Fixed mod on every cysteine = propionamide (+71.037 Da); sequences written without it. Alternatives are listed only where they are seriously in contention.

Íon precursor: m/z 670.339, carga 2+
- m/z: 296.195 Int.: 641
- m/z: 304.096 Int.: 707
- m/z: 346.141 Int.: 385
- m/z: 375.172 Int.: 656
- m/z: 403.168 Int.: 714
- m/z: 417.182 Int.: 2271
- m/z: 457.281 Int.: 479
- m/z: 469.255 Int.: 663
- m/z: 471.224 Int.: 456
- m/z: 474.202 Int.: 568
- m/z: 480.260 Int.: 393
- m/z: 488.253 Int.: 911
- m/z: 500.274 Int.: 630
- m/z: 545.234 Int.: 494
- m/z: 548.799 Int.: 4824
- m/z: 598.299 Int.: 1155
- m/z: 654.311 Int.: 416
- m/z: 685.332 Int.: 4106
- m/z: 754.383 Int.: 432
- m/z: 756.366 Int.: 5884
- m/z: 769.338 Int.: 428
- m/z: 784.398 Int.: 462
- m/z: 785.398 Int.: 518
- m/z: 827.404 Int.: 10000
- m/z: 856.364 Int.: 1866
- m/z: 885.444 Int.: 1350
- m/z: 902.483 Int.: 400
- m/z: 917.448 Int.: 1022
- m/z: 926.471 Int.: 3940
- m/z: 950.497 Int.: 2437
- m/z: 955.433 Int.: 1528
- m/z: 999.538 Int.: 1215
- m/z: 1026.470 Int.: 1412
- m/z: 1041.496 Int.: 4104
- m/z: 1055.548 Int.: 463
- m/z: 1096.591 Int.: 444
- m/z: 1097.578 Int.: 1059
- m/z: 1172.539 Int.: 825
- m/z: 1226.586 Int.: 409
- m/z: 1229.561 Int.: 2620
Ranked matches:
  LSLAVSDCFWK (confidence 0.90)
Modifications: only the fixed ones; Formula: C62H94N14O17S; Theoretical neutral mass: 1338.6642 Da; Matched intensity: 11%; Cleavages seen: 7 of 10; Protein match: Dynamin-like GTPase OPA1, mitochondrial (OPA1, O60313); Location: 544-554; Species: Homo sapiens; Termini: one end was not made by the enzyme
Peak assignments:
- 296.195: b3-H2O
- 480.260: y3
- 654.311: y4
- 769.338: y5
- 856.364: y6
- 955.433: y7
- 1026.470: y8
- 1226.586: y10

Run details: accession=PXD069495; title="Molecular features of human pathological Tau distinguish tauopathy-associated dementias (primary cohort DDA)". Taxon: Homo sapiens. Conditions of this sample: material: cerebral cortex; clinical group: chronic traumatic encephalopathy; extract: sarkosyl-insoluble fraction. Proteolytic enzyme: trypsin. Acquisition was done on timsTOF Pro.